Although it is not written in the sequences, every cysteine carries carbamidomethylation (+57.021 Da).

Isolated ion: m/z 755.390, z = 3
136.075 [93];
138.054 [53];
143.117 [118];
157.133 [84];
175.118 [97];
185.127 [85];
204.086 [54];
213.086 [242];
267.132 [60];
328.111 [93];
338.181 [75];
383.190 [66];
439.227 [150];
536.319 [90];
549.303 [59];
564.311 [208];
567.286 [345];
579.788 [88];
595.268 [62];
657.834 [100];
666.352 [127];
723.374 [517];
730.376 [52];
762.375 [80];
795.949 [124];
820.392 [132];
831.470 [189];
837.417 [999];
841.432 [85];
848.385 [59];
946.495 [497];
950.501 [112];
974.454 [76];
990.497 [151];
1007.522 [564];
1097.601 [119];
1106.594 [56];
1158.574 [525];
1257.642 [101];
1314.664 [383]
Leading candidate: LAIEHPAVDPDVGINGVQTYR (0.99)
Modifications: none; Calculated mass: 2263.1597 Da; Matched intensity: 87%; Bonds covered: 14 of 20; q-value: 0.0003; Protein's organism: Homo sapiens; Precursor neutral mass: 2263.148 Da
Peak identities:
136.075 [93] = Imm-Y;
138.054 [53] = ?;
143.117 [118] = ?;
157.133 [84] = a2;
175.118 [97] = y1;
185.127 [85] = b2;
204.086 [54] = ?;
213.086 [242] = internal DP;
267.132 [60] = ?;
328.111 [93] = internal DPD;
338.181 [75] = y2;
383.190 [66] = internal PAVD;
439.227 [150] = y3;
536.319 [90] = a5;
549.303 [59] = ?;
564.311 [208] = b5;
567.286 [345] = y4;
579.788 [88] = b11^2;
595.268 [62] = internal PAVDPD;
657.834 [100] = b13^2;
666.352 [127] = y5;
723.374 [517] = y6;
730.376 [52] = ?;
762.375 [80] = ?;
795.949 [124] = ?;
820.392 [132] = y7-NH3;
831.470 [189] = b8;
837.417 [999] = y7;
841.432 [85] = ?;
848.385 [59] = ?;
946.495 [497] = b9;
950.501 [112] = y8;
974.454 [76] = ?;
990.497 [151] = y9-NH3;
1007.522 [564] = y9;
1097.601 [119] = ?;
1106.594 [56] = y10;
1158.574 [525] = b11;
1257.642 [101] = b12;
1314.664 [383] = b13

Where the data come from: This one is from Homo sapiens. Conditions of this sample: strain: HEK293T; material: recombinant protein purified from conditioned medium; genotype: wild type; protein: LTBP1. Protein digestion was performed with trypsin. The measurements used Q Exactive as the mass spectrometer and HCD for fragmentation.